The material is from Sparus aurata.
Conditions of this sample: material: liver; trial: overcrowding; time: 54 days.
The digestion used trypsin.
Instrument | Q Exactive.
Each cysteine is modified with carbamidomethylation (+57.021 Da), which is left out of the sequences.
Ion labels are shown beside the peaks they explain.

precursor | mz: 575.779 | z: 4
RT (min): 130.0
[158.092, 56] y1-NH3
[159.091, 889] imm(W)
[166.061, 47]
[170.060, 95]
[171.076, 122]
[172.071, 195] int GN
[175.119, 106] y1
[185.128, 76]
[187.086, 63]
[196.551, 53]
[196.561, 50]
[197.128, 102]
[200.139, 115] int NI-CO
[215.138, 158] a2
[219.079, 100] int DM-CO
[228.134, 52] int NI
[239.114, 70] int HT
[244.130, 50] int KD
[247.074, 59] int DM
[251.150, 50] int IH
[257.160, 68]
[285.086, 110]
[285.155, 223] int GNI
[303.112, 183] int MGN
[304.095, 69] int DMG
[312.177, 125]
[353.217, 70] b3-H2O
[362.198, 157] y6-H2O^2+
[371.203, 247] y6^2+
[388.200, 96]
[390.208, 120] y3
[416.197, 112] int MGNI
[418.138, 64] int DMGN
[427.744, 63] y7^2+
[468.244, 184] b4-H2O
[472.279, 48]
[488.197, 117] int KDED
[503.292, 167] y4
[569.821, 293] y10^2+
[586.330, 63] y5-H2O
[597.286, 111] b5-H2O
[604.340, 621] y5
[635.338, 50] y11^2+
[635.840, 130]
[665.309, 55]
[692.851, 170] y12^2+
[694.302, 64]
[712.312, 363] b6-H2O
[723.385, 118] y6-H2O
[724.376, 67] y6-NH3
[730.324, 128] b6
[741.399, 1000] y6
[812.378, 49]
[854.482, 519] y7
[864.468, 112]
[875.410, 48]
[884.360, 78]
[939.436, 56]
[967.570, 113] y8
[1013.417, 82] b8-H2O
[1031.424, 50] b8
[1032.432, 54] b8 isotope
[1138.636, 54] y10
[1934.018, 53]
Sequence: ELKDEDWDMGNIIHTLTNR 99%
Chemical formula: C98H154N28O34S
Calculated mass: 2299.0903 Da
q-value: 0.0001
From protein: 1,4-alpha-glucan branching enzyme (GBE1, A0A671V463)
Protein positions: 434-452
Taxon: Sparus aurata